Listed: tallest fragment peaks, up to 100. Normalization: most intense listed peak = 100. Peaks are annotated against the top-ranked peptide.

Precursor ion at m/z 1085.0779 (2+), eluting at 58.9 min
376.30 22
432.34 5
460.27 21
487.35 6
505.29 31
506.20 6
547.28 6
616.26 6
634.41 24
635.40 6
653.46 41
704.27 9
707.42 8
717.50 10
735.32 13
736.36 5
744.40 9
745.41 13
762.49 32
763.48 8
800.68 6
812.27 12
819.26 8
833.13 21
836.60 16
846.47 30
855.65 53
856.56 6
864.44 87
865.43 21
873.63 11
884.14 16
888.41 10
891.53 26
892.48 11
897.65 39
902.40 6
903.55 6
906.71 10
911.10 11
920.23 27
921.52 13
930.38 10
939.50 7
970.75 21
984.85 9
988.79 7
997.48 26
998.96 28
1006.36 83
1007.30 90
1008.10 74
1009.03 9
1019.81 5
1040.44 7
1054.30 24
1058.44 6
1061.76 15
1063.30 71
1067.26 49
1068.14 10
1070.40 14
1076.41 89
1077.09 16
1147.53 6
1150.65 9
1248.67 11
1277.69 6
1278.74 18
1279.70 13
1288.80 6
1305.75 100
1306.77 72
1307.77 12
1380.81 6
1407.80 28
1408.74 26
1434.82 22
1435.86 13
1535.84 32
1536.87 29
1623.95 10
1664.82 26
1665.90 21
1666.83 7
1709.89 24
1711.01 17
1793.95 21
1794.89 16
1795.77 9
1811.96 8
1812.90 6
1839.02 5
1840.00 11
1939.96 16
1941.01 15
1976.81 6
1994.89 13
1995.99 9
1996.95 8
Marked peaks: y7 1305.75, parent-H2O++ 1076.41, b6 864.44, y7 isotope 1306.77, y11++ 855.65, y7++ 653.46, b12++ 897.65, y9 1535.84, y4 762.49, y2 505.29, b6-H2O or y11-H2O++ 846.47, y9 isotope 1536.87, b9 1407.80, y12++ 920.23, y5 891.53, b9 isotope 1408.74, b11 1664.82, y11 1709.89, y3 or b4 634.41, y8 1434.82, y1 376.30, b12 1793.95, b2 460.27, b11++ 833.13, b11 isotope 1665.90, b6 isotope 865.43, b8 1278.74, y11 isotope 1711.01, b12 isotope 1794.89, b8 isotope 1279.70, b5 735.32, y8 isotope 1435.86, y4-NH3 745.41, b7 921.52, y6 1248.67, y5 isotope 892.48, y12-H2O++ 911.10, y4-H2O 744.40, a5 707.42, y4 isotope 763.48, b3 547.28, y2 isotope 506.20, y7-NH3 1288.80, y2-H2O 487.35, y12 1839.02, b5 isotope 736.36, a2 432.34
Best hit: (tmt)-TESSTEGK(tmt)EQEEK(tmt)
Estimated confidence: 0.99
Next best: -
Modified residues: a TMT 6/10/11-plex tag on the N-terminus, a TMT 6/10/11-plex tag on K8 and a TMT 6/10/11-plex tag on K13
Elemental formula: C82[13C]12H156N19[15N]3O35
Intensity explained: 58%
Backbone bonds with an ion: 11 of 12
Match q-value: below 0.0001
From protein: Matrin-3 (MATR3, P43243)
Organism: Homo sapiens

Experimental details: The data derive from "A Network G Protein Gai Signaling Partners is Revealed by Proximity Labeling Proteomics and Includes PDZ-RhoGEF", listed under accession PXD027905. The specimen is from Homo sapiens. Reduction with DTT, chloroacetamide alkylation, trypsin digestion, C18 desalting, TMT10plex labeling, pooled, high-pH reversed-phase fractionation into 8 fractions; nano-LC C18 50 cm, Orbitrap Fusion, multinotch SPS-MS3 quantitation. The sample was digested using trypsin. For these measurements the instrument was Orbitrap Fusion and fragmentation was done by CID. MS2 resolution: low (0.5 m/z tolerance).